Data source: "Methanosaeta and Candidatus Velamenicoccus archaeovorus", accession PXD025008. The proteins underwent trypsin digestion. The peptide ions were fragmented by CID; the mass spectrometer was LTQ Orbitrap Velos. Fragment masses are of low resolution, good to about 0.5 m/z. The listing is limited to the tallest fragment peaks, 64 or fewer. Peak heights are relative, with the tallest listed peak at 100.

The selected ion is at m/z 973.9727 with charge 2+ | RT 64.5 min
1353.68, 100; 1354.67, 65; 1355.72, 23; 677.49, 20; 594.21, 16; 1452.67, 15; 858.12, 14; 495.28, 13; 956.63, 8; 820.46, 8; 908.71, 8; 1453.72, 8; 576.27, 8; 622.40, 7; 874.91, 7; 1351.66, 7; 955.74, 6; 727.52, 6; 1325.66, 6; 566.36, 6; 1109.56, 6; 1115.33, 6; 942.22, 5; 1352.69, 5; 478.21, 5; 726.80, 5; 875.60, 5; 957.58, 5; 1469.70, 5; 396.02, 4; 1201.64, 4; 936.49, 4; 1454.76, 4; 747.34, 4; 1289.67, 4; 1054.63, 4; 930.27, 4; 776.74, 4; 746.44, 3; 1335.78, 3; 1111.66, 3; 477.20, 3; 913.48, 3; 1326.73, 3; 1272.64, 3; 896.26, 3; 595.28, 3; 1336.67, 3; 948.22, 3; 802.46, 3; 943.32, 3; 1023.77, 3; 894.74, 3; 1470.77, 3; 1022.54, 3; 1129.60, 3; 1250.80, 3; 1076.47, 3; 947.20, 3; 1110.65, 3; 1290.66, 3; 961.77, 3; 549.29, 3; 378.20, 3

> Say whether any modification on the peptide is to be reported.
Yes, the peptide is modified: oxidation on M9.

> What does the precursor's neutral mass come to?
Take the m/z, subtract 1.00728, multiply what remains by 2, and you get 1945.931 Da.

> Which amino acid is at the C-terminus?
Lysine [K].

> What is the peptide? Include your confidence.
TMYVVPFSM(+15.99)GPVGSPFSK
Confidence: 0.99

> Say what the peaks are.
1353.68 y13, 1354.67 y13 isotope, 677.49 y13++, 594.21 b5, 1452.67 y14, 858.12 y16++, 495.28 b4, 820.46 b7-H2O, 1453.72 y14 isotope, 576.27 b5-H2O, 622.40 y6, 1325.66 b12, 566.36 a5, 1109.56 y11, 875.60 y9, 1469.70 b14, 477.20 b4-H2O, 1326.73 b12 isotope, 595.28 b5 isotope, 1470.77 b14 isotope, 1022.54 y10, 1129.60 b10, 1110.65 y11 isotope, 378.20 b3-H2O

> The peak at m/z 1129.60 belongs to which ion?
Ion: b10. m/z: 1129.60. Corresponds to the first 10 residues (TMYVVPFSMG), charge 1+.